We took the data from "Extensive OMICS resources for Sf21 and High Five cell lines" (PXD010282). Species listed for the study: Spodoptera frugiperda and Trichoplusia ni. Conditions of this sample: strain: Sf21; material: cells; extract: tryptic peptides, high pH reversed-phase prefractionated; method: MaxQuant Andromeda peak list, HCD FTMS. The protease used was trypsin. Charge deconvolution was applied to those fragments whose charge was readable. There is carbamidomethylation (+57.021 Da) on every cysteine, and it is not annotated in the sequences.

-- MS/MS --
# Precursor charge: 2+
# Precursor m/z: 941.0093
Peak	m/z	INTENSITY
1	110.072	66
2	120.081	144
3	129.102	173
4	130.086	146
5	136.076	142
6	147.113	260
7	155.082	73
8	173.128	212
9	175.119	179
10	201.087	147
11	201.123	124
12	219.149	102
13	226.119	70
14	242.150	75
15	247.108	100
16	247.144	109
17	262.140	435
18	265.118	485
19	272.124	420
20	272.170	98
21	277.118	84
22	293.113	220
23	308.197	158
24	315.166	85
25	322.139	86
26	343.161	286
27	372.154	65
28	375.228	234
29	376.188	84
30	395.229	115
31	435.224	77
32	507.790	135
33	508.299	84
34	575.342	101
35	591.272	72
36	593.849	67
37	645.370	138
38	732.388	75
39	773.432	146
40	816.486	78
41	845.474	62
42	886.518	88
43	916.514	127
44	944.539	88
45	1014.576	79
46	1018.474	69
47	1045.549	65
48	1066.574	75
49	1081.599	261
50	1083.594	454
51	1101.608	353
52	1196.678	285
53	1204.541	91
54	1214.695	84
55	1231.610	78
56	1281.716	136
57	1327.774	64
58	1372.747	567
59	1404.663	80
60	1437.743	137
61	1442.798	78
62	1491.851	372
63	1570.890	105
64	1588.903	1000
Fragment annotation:
m/z 147.11: y1 +K
m/z 262.14: y2 +D
m/z 375.23: y3 +I
m/z 575.34: y5 +SI
m/z 816.49: y7 +LQ
m/z 944.54: y8 +Q
m/z 1081.60: y9 +H
m/z 1281.72: y11 +SL
m/z 1491.85: y13 +PL
m/z 1588.90: y14 +P
m/z 293.11: b2 +EY
m/z 129.10: y1-H2O
m/z 130.09: y1-NH3
m/z 1570.89: y14-H2O
m/z 372.15: b3-H2O
m/z 265.12: a2
m/z 308.20: internal PPL
m/z 395.23: internal PPLS
m/z 645.37: internal PPLSLH
m/z 110.07: immonium H
m/z 136.08: immonium Y
Best candidate: EYPPLSLHQLQSIIDK (0.99)
PTMs: none | Chemical formula: C86H137N21O26 | Backbone bonds with an ion: 10 of 15 | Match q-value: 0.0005 | Protein match: Large ribosomal subunit protein uL15m (LOC118273266, A0A2H1VD17) | Organism: Spodoptera frugiperda | Order not shown by the fragments: E1-Y2, P4-L5, S6-L7, L10-Q11, S12-I13